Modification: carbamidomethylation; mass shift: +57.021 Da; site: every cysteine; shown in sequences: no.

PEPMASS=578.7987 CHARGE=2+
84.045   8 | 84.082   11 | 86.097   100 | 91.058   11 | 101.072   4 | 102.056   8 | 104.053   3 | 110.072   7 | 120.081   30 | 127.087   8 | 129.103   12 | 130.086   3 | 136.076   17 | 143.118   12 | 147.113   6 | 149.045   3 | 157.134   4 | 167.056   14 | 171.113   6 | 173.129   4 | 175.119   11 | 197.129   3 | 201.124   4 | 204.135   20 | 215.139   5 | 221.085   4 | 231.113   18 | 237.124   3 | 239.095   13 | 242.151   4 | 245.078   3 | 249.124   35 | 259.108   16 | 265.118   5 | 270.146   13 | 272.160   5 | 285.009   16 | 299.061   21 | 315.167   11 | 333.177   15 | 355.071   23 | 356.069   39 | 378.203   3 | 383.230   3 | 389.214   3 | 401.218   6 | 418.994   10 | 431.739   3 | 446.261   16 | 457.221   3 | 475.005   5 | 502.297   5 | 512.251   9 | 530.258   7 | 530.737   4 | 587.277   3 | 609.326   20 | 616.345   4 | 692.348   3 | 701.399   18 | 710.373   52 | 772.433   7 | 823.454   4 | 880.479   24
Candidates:
1) EFGLTYLEGK, secure
Formula: C54H81N11O17
Theoretical neutral mass: 1155.5812 Da
Bond coverage: 8 of 9
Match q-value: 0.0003
Order not shown by the fragments: E1-F2
Peak labels:
147.113  y1 +K
204.135  y2 +G
333.177  y3 +E
446.261  y4 +L
609.326  y5 +Y
710.373  y6 +T
823.454  y7 +L
880.479  y8 +G
129.103  y1-H2O
130.086  y1-NH3
315.167  y3-H2O
431.739  y8-H2O^2
259.108  b2-H2O
530.258  b5-H2O
102.056  a1
249.124  a2
143.118  int(GL-CO)
171.113  int(GL)
197.129  int(LT-H2O)
215.139  int(LT)
237.124  int(TY-CO)
265.118  int(TY)
272.160  int(GLT)
378.203  int(LTY)
84.045  imm. E-H2O
84.082  imm. K-NH3
86.097  imm. L/I
120.081  imm. F
136.076  imm. Y

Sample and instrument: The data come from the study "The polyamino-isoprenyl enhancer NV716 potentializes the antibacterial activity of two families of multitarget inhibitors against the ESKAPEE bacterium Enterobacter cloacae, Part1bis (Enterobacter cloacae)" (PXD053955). Sample: Enterobacter cloacae. Sample details: strain: ATCC 23355; material: cell lysate; extract: streptavidin enrichment of click-labelled proteins. Enzyme used for proteolysis: trypsin. Mass spectrometer: Q Exactive Plus. Processing: isotope clusters collapsed and converted to charge 1; other peaks left as measured.